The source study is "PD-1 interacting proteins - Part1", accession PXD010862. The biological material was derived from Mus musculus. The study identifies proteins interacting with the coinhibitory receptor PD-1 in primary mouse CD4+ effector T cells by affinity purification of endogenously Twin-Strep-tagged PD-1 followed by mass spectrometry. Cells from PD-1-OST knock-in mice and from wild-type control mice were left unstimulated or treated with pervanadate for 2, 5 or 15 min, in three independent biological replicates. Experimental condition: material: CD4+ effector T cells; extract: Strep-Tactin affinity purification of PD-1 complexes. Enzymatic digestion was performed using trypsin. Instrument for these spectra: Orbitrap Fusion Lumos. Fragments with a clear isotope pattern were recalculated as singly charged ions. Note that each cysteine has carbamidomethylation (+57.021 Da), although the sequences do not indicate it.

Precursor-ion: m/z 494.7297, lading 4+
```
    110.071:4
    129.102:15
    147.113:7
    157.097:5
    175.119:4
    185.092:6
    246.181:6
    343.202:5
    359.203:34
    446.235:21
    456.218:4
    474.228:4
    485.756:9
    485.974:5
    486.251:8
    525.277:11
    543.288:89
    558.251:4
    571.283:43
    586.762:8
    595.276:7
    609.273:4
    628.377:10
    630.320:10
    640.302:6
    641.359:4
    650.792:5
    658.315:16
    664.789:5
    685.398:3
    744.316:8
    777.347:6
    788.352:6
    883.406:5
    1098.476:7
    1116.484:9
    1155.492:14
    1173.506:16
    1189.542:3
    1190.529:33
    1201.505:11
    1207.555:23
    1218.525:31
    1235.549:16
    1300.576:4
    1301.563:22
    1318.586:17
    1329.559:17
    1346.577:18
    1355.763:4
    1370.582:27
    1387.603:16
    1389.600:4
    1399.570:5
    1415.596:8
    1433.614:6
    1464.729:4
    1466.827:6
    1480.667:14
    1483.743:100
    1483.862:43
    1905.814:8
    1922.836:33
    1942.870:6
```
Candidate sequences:
1) QSLGHGQHGSGSGQS[+27.9949]PSPSR (less likely, 35%)
Assignments: 110.071 = Imm-H, 175.119 = y(1), 359.203 = y(3), 446.235 = y(4), 525.277 = y(5)-H2O, 543.288 = y(5), 558.251 = b(12)-H2O++, 586.762 = b(13)-H2O++, 640.302 = y(6)-H2O, 650.792 = b(14)-H2O++, 658.315 = y(6), 1116.484 = b(12)-NH3, 1173.506 = b(13)-NH3, 1190.529 = b(13), 1300.576 = b(14)-H2O, 1301.563 = b(14)-NH3, 1318.586 = b(14), 1415.596 = b(15)-H2O, 1433.614 = b(15)